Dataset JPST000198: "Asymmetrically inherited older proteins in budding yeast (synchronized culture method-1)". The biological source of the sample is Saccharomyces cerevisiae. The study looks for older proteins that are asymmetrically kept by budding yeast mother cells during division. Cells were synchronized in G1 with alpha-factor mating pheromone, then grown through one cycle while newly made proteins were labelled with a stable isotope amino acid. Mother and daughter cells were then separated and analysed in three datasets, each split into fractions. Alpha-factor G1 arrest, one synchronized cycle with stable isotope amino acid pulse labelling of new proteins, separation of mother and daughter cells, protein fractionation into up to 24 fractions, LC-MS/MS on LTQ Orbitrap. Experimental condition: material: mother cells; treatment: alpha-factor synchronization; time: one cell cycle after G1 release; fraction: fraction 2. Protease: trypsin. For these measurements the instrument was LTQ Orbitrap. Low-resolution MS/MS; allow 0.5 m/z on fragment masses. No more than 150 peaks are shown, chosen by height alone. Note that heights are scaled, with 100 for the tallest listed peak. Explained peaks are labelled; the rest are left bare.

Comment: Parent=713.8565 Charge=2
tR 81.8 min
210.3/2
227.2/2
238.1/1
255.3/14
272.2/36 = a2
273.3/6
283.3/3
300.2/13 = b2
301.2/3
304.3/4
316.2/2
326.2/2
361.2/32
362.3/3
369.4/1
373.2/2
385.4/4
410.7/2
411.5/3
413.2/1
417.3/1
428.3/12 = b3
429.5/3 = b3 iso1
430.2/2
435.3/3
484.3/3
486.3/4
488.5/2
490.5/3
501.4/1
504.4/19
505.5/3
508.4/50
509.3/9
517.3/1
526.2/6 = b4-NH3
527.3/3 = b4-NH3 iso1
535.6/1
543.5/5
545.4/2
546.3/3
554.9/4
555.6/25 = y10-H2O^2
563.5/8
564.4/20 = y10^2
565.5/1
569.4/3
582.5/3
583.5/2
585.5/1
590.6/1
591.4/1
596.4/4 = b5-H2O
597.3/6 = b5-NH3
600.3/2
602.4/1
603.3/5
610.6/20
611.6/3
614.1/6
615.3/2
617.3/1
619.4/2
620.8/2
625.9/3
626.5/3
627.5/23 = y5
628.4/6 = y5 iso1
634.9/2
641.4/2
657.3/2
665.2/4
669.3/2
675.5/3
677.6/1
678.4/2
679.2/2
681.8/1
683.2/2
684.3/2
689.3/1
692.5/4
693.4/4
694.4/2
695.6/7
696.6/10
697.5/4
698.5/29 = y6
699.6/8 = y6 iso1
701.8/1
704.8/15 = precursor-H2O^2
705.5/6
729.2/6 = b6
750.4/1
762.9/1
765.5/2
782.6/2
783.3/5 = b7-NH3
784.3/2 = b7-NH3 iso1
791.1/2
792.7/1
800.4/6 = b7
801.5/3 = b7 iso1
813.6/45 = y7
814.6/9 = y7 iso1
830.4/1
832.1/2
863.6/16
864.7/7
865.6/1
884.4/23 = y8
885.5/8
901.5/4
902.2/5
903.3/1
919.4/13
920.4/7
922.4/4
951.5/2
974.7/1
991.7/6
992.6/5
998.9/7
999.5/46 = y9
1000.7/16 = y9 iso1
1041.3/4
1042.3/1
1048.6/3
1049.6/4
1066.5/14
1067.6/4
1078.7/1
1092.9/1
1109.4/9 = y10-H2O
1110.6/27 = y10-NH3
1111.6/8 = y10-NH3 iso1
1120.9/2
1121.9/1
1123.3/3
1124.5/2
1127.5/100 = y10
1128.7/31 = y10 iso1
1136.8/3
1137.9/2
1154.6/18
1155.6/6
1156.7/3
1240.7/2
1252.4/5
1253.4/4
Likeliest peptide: WIQDADALFGER[Label:13C(6)]
Probability: 0.99
Calculated monoisotopic mass: 1425.6984 Da
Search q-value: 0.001
Protein match: Ribonucleoside-diphosphate reductase small chain 1 (RNR2, P09938)
Residues: 220-231
Precursor neutral mass: 1425.698 Da
Residues whose order the peaks leave open: W1-I2, L8-R12